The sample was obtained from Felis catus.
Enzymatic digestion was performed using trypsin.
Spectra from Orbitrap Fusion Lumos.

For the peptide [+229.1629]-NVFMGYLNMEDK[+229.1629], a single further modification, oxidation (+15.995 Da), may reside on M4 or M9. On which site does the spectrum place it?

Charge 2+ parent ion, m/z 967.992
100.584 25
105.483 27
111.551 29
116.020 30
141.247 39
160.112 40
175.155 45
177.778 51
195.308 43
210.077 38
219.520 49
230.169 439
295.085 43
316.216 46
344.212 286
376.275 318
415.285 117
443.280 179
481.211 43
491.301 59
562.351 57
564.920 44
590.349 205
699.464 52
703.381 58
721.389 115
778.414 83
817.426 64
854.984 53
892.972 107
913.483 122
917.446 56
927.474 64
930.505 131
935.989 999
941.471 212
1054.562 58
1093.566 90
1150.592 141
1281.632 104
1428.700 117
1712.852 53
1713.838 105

The modification is placed on M9, which gives [+229.1629]-NVFMGYLNM[+15.9949]EDK[+229.1629]. Ion evidence (b4 at 721.389, b5 at 778.414 and b6 at 941.471) fits M9, not M4.

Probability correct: 99%
Assignments:
- 230.169: intact tag
- 316.216: a1
- 344.212: b1
- 376.275: y1
- 415.285: a2
- 443.280: b2
- 491.301: y2
- 562.351: a3
- 590.349: b3
- 703.381: b4-H2O
- 721.389: b4
- 778.414: b5
- 817.426: y5-CH4SO
- 913.483: a6
- 930.505: y6-CH4SO
- 935.989: prec-CH4SO(2+)
- 941.471: b6
- 1054.562: b7
- 1093.566: y7-CH4SO
- 1150.592: b8-H2O
- 1281.632: y9-CH4SO
- 1428.700: y10-CH4SO